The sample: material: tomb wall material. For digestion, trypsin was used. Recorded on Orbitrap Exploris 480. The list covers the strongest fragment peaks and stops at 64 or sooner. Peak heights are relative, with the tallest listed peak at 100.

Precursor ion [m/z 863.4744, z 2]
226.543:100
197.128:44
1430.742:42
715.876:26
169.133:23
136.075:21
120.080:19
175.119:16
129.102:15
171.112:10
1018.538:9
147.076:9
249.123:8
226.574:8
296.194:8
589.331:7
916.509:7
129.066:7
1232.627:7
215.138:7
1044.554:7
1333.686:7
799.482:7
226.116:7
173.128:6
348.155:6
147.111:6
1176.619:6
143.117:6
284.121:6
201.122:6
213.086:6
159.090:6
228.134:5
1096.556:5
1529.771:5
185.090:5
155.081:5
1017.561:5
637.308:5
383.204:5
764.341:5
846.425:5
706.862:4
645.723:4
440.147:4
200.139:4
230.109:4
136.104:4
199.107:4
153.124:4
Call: VPVPTGSATDLTVQ[Deamidated]LAR
Estimated probability: 0.80
Other possibilities: n/a
Identified fragments:
226.543:100 unassigned
197.128:44 b2
1430.742:42 y14
715.876:26 y14 2+
169.133:23 a2
136.075:21 unassigned
120.080:19 unassigned
175.119:16 y1
129.102:15 unassigned
171.112:10 unassigned
1018.538:9 unassigned
147.076:9 unassigned
249.123:8 unassigned
226.574:8 unassigned
296.194:8 b3
589.331:7 unassigned
916.509:7 y8
129.066:7 unassigned
1232.627:7 unassigned
215.138:7 unassigned
1044.554:7 unassigned
1333.686:7 y13
799.482:7 unassigned
226.116:7 unassigned
173.128:6 unassigned
348.155:6 unassigned
147.111:6 unassigned
1176.619:6 unassigned
143.117:6 unassigned
284.121:6 unassigned
201.122:6 unassigned
213.086:6 unassigned
159.090:6 unassigned
228.134:5 unassigned
1096.556:5 unassigned
1529.771:5 unassigned
185.090:5 unassigned
155.081:5 unassigned
1017.561:5 y9
637.308:5 unassigned
383.204:5 unassigned
764.341:5 unassigned
846.425:5 unassigned
706.862:4 y14-H2O 2+
645.723:4 unassigned
440.147:4 unassigned
200.139:4 unassigned
230.109:4 unassigned
136.104:4 unassigned
199.107:4 unassigned
153.124:4 unassigned